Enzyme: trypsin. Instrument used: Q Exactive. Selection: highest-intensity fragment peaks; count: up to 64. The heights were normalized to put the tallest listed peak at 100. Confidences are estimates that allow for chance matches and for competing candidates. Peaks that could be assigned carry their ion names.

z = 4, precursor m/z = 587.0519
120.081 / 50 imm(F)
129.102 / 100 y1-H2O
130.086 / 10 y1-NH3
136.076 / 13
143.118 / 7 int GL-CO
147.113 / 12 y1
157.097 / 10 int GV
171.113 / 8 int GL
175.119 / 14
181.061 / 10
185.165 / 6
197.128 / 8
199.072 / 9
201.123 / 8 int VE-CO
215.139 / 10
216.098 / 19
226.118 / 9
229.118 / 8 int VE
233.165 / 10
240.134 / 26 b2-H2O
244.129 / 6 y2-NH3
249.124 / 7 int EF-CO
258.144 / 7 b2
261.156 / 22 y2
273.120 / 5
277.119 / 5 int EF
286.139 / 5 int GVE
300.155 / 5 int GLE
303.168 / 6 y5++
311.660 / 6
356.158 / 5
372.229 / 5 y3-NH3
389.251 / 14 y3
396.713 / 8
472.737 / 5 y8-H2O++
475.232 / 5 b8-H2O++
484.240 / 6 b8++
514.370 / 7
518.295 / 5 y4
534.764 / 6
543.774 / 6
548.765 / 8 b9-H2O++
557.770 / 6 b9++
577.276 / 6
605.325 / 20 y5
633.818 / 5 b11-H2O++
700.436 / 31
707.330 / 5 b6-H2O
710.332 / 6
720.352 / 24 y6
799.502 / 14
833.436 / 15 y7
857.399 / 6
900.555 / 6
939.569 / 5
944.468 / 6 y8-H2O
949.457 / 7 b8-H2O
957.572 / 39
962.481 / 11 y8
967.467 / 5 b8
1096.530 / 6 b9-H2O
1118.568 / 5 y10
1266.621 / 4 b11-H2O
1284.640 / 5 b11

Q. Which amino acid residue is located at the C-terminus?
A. Lysine (K)

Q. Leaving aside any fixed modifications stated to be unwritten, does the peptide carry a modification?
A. Reportable modification: yes; carbamidomethylation on C4.

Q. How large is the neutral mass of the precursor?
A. Computed: 2344.178 Da. Method: (m/z − 1.00728) × 4.

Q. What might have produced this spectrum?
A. EKIC[Carbamidomethyl]HGLEFLGVELDSEKNK (prob. 99%)
Probably mixed in: SQGTVGELLLR, charge 2, m/z 586.84; its peaks: 175.12 y1 | 216.10 b2 | 273.12 b3 | 514.37 y4 | 700.44 y6 | 799.50 y7 | 900.56 y8 | 957.57 y9